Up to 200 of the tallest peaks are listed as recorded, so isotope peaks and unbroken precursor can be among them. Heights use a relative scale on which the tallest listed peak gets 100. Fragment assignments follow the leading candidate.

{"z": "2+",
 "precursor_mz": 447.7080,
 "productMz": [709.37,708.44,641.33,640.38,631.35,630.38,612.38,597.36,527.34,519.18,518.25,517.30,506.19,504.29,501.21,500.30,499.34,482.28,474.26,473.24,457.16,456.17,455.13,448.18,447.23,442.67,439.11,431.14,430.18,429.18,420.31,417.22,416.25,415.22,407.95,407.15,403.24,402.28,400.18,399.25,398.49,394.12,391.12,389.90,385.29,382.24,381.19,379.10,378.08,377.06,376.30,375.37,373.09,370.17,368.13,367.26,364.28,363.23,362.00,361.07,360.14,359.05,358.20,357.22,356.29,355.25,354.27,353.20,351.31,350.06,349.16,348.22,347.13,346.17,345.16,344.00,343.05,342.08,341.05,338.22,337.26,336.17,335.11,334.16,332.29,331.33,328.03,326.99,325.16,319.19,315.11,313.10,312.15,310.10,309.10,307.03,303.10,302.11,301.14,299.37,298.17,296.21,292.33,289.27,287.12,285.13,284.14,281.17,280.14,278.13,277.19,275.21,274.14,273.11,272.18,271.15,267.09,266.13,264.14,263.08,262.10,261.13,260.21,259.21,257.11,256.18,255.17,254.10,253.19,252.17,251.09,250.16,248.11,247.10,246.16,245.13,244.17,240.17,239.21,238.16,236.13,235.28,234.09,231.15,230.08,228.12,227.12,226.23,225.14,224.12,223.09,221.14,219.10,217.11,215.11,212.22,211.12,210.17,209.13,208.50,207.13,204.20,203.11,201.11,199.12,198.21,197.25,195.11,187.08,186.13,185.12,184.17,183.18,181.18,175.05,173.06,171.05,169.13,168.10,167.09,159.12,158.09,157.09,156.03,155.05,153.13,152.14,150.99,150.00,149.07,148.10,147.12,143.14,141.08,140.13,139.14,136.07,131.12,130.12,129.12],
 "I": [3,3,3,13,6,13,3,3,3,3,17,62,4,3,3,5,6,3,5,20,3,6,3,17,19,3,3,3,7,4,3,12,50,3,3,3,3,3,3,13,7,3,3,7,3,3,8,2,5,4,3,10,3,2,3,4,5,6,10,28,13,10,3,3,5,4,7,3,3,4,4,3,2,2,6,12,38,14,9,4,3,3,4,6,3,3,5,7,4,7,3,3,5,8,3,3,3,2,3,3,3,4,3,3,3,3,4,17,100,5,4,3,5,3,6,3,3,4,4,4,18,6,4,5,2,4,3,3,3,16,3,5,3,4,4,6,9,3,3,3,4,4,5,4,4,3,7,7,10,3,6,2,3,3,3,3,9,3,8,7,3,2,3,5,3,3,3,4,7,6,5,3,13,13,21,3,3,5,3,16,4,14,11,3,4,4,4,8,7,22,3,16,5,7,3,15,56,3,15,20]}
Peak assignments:
| m/z | ion |
|---|---|
| 175.05 | y1 |
| 262.10 | y2 |
| 319.19 | y3 |
| 416.25 | y4 |
| 517.30 | y5 |
| 630.38 | y6 |
| 157.09 | y1-H2O |
| 158.09 | y1-NH3 |
| 244.17 | y2-H2O |
| 167.09 | b2-H3PO4 |
| 280.14 | b3-H3PO4 |
| 360.14 | b3-H2O |
| 381.19 | b4-H3PO4 |
| 417.22 | y4 13C |
| 518.25 | y5 13C |
| 631.35 | y6 13C |
Peptide: S[Phospho]PITPGSR
Match confidence: 99%
Molecular formula: C34H60N11O15P
Error: +0.7 ppm
Protein match: Voltage-gated potassium channel KCNC3 (Kcnc3, Q63959)
Residues: 692-699
Taxon: Mus musculus
Residues the ladder does not order: S1-P2

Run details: This sample is of Mus musculus origin. The mass spectrometer was Orbitrap Fusion Lumos. Expect fragment mass errors of up to 0.5 m/z.